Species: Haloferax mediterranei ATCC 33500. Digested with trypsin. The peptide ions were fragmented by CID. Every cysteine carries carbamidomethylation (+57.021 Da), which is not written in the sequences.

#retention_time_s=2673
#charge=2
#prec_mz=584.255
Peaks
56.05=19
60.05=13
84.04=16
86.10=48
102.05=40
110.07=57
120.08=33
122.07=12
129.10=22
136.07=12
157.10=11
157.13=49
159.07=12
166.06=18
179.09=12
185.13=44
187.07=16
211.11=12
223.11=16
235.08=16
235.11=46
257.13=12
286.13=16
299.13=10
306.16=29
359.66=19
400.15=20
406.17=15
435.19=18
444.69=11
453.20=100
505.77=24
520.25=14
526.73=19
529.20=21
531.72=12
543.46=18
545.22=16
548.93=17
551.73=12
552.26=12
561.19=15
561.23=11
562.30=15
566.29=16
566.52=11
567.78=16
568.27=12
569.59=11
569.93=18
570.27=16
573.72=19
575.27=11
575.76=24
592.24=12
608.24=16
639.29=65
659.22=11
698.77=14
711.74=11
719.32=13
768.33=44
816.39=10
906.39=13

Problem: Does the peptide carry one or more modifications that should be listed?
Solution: Negative.

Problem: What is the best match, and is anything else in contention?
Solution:
#1 DFHEGFEMR (90%)

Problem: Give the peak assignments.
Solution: 102.05: Imm-E; 110.07: Imm-H; 120.08: Imm-F; 235.11: a2; 306.16: y2; 400.15: b3; 444.69: y7-NH3 2+; 453.20: y7 2+; 526.73: y8 2+; 529.20: b4; 639.29: y5; 768.33: y6

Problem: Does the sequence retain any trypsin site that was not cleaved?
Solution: Missed cleavages: none.

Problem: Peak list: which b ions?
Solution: b3 and b4.

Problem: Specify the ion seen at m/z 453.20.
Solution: The ion y7 2+ accounts for m/z 453.20: the last 7 residues (HEGFEMR), charge 2+.